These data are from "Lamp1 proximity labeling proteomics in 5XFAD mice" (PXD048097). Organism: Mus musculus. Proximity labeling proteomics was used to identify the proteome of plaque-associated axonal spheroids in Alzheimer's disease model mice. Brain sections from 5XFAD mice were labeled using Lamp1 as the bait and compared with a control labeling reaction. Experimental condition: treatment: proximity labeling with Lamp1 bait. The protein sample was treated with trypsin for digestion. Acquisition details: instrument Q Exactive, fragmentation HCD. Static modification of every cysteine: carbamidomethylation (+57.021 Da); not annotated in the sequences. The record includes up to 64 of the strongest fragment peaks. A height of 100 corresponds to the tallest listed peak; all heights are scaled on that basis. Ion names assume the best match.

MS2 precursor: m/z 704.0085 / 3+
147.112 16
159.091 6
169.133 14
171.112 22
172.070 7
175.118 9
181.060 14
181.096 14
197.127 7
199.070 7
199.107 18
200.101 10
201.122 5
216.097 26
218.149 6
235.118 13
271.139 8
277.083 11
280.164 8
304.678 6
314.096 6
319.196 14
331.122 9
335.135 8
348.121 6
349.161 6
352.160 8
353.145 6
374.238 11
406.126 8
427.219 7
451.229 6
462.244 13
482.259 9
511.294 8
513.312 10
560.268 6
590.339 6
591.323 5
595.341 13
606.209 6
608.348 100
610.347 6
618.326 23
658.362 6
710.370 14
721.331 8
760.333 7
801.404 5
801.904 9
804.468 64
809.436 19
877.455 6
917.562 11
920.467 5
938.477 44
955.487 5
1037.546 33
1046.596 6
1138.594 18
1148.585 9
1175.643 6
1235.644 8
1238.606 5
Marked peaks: y_1 = 147.112; b_2-NH3 = 199.070; b_2 = 216.097; y_5^2+ = 304.678; b_3-NH3 = 314.096; b_3 = 331.122; internal-AEM[Oxidation] = 348.121; internal-PHN = 349.161; y_3 = 374.238; internal-EM[Oxidation]E = 406.126; internal-PHNI = 462.244; y_4 = 511.294; y_5-NH3 = 591.323; y_5 = 608.348; internal-PVPHNI = 658.362; y_7 = 804.468; y_9 = 1046.596; y_10 = 1175.643
Best match: SQDSGIAEM[Oxidation]EELPVPHNIK
Confidence: 0.99
Close rivals: -
Formula: C89H144N24O33S | Observed mass: 2109.004 Da | Order not shown by the fragments: S1-Q2, S4-M9, E11-L12, P13-V14, N17-I18
Looks chimeric with: GNPTVEVDLYTAK (2+), giving b_2 = 172.070; y_2 = 218.149; y_3 = 319.196; y_4 = 482.259; y_5 = 595.341; y_6 = 710.370; y_7 = 809.436; y_8 = 938.477; y_9 = 1037.546; y_10 = 1138.594; y_11 = 1235.644